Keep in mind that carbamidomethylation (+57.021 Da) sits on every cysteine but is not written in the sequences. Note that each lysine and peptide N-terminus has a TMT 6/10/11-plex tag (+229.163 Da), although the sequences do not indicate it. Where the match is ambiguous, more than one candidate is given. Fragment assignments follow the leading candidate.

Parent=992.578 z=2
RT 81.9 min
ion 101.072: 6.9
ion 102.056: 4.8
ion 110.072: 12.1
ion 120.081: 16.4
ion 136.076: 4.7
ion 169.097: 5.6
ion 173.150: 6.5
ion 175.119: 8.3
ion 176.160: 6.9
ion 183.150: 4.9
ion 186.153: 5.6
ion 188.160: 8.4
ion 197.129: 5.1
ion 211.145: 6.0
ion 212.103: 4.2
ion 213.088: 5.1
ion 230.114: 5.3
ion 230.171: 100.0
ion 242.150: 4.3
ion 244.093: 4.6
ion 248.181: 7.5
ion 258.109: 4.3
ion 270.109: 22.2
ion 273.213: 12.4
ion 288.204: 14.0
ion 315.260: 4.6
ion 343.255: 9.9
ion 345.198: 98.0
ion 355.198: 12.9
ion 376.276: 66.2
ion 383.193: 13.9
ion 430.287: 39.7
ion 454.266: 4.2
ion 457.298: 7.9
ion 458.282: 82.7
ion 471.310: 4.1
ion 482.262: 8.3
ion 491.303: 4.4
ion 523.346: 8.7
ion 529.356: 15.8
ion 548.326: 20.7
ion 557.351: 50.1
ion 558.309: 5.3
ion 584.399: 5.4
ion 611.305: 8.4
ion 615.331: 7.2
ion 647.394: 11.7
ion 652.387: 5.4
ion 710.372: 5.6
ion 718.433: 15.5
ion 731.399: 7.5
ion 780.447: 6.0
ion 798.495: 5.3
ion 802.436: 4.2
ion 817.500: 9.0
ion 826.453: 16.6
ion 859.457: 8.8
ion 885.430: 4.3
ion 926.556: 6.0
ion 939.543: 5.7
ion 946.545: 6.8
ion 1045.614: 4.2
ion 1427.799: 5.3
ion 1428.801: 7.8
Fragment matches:
ion	m/z
y1	376.28
y2	491.30
y3	548.33
y4	647.39
y5	718.43
y6	817.50
y7	946.55
y8	1045.61
y12	1427.80
b1	345.20
b2	458.28
b3	557.35
b6	826.45
b7	939.54
a2	430.29
a3	529.36
int VP	197.13
int PGD	270.11
int PGDI	383.19
int PGDIV	482.26
int PGDIVE	611.31
E immonium	102.06
whole tag	230.17
y12 isotope	1428.80
Candidate: DIVPGDIVEVAVGDK
Reliability: 99%
Elemental formula: C83[13C]8H152N18[15N]2O28
Intensity explained: 69%
Backbone bonds with an ion: 12 of 14
Residues whose order the peaks leave open: P4-D6

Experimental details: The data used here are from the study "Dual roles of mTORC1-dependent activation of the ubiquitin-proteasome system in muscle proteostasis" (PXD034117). The sample comes from Mus musculus. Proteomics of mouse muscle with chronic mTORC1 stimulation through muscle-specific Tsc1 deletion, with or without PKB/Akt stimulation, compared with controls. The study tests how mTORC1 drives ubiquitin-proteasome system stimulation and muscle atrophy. Recorded for this sample: material: skeletal muscle. The protein sample was treated with trypsin for digestion. What were the spectra measured on? Q Exactive HF.